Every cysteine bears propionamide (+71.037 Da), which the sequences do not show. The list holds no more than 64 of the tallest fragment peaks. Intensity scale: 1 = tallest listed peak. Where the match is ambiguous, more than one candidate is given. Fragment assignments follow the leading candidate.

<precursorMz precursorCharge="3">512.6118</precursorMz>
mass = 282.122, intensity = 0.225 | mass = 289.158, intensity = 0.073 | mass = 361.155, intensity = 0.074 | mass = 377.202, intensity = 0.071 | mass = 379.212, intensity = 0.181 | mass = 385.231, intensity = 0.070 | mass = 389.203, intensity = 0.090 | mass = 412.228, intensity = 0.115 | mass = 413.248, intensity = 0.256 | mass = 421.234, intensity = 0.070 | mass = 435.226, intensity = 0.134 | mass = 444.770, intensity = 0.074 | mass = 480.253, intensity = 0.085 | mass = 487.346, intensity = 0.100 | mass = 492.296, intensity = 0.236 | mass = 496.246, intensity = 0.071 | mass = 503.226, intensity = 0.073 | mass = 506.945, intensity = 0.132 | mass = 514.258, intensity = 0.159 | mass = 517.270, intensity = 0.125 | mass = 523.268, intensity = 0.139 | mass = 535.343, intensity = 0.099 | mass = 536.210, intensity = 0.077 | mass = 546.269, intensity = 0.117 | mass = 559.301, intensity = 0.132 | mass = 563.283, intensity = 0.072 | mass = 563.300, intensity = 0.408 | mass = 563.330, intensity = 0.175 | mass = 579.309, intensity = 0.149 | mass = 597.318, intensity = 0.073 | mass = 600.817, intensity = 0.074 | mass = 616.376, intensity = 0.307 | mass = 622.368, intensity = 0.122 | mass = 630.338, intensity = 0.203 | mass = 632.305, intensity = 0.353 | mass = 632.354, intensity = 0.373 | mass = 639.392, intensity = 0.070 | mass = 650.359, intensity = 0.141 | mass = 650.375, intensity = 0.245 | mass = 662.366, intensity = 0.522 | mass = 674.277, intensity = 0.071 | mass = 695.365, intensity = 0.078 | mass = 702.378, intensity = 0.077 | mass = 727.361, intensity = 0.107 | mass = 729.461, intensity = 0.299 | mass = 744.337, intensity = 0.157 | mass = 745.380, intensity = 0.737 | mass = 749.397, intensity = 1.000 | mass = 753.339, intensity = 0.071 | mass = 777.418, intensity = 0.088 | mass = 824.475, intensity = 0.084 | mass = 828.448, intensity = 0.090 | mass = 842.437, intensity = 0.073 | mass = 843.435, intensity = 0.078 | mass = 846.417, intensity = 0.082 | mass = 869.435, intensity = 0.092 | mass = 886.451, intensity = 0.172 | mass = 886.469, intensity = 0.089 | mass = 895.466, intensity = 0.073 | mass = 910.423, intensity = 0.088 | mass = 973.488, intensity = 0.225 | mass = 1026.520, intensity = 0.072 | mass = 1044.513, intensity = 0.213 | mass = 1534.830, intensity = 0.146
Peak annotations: 563.300 y(4), 662.366 y(5), 749.397 y(6), 886.451 y(7), 973.488 y(8), 1044.513 y(9), 579.309 y(10)^2+, 379.212 b(4), 492.296 b(5), 563.330 b(6), 650.359 b(7), 546.269 y(4)-17, 869.435 y(7)-17, 435.226 y(7)-17^2+, 1026.520 y(9)-18, 514.258 y(9)-17^2+, 632.354 b(7)-18, 622.368 a(7), 361.155 int(SVC)
Candidate: HGLAIASHSVCLTR
Confidence: very strong
Modifications: only the fixed ones | Precursor error: +6.3 ppm | Source protein: Metal transporter CNNM1 (CNNM1, Q9NRU3) | Position in protein: 350-363 | Protein's organism: Homo sapiens | Order taken from the database: H1-A4, C11-R14

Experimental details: Sampled organism(s): Homo sapiens. Conditions of this sample: material: cerebral cortex; clinical group: chronic traumatic encephalopathy; extract: sarkosyl-insoluble fraction. The protease used was trypsin. Spectra were acquired on timsTOF Pro.